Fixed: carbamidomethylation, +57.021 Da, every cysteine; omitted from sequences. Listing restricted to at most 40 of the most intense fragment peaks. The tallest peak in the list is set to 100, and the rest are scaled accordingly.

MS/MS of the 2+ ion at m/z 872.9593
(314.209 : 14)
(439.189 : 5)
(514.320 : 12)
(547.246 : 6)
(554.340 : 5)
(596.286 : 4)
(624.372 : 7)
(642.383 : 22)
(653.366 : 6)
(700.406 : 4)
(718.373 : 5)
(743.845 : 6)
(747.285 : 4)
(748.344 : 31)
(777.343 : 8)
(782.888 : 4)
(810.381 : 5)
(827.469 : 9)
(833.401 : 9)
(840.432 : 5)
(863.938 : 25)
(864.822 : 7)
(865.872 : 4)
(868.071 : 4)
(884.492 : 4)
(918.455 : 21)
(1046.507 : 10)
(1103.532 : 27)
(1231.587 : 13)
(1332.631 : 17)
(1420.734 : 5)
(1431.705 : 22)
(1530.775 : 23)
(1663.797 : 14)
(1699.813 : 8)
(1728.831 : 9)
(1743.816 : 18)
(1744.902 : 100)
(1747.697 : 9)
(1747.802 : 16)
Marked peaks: {"y6": 748.34, "y8": 918.46, "y9": 1046.51, "y10": 1103.53, "y12": 1231.59, "y13": 1332.63, "y14": 1431.71, "y15": 1530.78, "b3": 314.21, "b5": 514.32, "b7": 642.38, "b9": 827.47, "b10": 884.49, "b7-H2O": 624.37, "precursor": 1744.90}
Suggested sequence: TIVVTGAGQGIGNELCR - 0.99
PTMs: only the fixed ones; Elemental formula: C72H125N23O25S; Precursor mass error: +5.9 ppm; Intensity explained: 63%; Backbone bonds with an ion: 9 of 16; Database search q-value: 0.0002; Neutral mass: 1743.904 Da; Stretches of unproven order: T1-I2, G6-A7, G12-R17

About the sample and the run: Digestion of the proteins employed trypsin. The mass spectrometer used for acquisition was timsTOF Pro.